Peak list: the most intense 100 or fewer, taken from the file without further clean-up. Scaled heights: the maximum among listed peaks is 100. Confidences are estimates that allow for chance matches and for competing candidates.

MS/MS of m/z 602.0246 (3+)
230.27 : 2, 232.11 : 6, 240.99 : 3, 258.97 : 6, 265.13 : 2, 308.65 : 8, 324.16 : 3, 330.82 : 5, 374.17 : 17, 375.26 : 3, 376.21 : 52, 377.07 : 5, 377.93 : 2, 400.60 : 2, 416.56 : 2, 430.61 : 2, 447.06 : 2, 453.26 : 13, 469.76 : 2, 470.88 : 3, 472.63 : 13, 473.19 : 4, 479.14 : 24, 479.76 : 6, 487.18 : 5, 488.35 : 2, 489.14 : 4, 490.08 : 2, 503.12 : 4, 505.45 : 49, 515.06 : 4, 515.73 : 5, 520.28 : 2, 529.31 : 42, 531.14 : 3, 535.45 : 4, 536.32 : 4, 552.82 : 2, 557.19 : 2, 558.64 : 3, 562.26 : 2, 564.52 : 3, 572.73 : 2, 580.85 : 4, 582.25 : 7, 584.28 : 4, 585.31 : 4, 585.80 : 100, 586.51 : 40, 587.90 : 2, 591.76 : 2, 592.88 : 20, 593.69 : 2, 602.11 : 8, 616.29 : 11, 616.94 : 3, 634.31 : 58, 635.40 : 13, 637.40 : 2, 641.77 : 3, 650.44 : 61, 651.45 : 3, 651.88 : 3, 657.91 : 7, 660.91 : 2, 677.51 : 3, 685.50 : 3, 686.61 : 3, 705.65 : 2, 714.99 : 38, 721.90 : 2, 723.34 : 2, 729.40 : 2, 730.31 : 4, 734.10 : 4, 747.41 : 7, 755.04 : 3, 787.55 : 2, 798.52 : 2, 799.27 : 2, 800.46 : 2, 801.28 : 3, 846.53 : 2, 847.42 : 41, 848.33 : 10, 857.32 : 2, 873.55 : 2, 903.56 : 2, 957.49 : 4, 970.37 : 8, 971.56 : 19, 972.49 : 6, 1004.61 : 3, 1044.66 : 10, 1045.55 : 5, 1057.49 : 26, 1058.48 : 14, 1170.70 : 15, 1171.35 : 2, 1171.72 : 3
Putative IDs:
- (+229.16)-IEFDLPLLEEK(+229.16) - 99%
PTMs: a TMT 6/10/11-plex tag on the N-terminus and a TMT 6/10/11-plex tag on K11; Formula: C79[13C]8H140N14[15N]2O24; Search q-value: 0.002; Protein: PTS system glucose-specific EIIA component (crr, P69783); Residues: 121-131; Organism: Escherichia coli; Observed mass: 1803.052 Da; Cleavage: one end was not made by the enzyme
Marked peaks: 374.17 -> y4++; 376.21 -> y1; 377.07 -> y1 iso1; 472.63 -> b6++; 479.14 -> y6++; 505.45 -> y2; 529.31 -> b7++; 585.80 -> b8++; 616.29 -> y3-H2O; 634.31 -> y3; 635.40 -> y3 iso1; 650.44 -> b9++; 714.99 -> b10++; 729.40 -> y4-H2O; 747.41 -> y4; 847.42 -> b5; 848.33 -> b5 iso1; 957.49 -> y6; 1057.49 -> b7; 1058.48 -> b7 iso1; 1170.70 -> b8

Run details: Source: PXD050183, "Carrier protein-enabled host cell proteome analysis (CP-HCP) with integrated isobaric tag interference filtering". The material is from Escherichia coli. Conditions of this sample: strain: DH5-alpha; material: cell lysate digest; medium: LB broth. Proteins were subjected to digestion with trypsin. Tandem mass spectra were obtained on Orbitrap Fusion by means of CID fragmentation. Fragment masses are of low resolution, good to about 0.5 m/z.